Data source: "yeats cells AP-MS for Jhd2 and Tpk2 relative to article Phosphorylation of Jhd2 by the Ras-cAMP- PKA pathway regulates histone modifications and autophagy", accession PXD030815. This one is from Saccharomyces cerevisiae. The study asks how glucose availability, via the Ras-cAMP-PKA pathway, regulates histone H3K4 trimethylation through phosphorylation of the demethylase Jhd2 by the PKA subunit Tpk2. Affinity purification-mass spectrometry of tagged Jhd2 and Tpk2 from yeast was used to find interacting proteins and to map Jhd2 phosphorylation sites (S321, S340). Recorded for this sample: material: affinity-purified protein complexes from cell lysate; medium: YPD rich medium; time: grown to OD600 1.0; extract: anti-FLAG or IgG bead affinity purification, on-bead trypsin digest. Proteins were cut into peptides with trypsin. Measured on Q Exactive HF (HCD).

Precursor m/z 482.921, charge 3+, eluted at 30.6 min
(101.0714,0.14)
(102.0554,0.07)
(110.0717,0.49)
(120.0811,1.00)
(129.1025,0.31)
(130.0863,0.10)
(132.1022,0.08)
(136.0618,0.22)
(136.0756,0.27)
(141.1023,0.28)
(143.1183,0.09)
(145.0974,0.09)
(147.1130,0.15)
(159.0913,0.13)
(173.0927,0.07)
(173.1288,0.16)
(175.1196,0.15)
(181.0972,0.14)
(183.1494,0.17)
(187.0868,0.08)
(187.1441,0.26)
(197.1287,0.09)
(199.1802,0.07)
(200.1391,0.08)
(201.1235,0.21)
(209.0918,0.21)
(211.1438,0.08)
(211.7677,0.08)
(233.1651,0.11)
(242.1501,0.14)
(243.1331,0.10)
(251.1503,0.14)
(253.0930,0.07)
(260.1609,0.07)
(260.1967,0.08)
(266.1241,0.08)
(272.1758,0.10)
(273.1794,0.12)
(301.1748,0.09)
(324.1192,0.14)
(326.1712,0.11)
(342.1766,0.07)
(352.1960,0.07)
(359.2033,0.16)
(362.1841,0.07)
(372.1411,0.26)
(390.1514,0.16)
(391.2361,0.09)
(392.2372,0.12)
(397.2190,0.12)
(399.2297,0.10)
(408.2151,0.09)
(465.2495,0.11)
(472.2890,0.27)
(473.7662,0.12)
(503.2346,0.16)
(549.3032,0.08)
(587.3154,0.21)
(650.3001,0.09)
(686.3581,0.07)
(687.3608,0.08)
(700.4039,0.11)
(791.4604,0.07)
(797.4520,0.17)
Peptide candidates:
1) HDHIFPLDLPSR, 99%
PTMs: none
Formula: C66H99N19O18
Bonds covered: 9 of 11
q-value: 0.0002
Protein match: D-2-hydroxyglutarate--pyruvate transhydrogenase DLD3 (DLD3, P39976)
Precursor neutral mass: 1445.741 Da
Annotation:
120.0811	Imm-F
110.0717	Imm-H
472.2890	y4
372.1411	b3-H2O
587.3154	y5
797.4520	y7
359.2033	y3
390.1514	b3
503.2346	b4
175.1196	y1
326.1712	int. PLD
700.4039	y6
399.2297	y7 2+
650.3001	b5
342.1766	y3-NH3
253.0930	b2